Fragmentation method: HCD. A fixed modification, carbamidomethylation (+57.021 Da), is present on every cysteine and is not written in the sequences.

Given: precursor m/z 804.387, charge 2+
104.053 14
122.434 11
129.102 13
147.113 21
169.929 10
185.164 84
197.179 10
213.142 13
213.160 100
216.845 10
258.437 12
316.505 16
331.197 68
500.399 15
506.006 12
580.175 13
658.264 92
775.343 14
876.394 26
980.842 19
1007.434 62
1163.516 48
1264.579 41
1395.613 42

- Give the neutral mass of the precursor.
  1606.759 Da, calculated as (m/z − 1.00728) × 2.

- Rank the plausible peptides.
  VIMTGVMTDEAEPSK
Certainty: very high, 99%

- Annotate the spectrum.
    104.053 imm(M)
  129.102 y1-H2O
  147.113 y1
  185.164 a2
  213.160 b2
  331.197 y3
  775.343 y7
  876.394 y8
  1007.434 y9
  1163.516 y11
  1264.579 y12
  1395.613 y13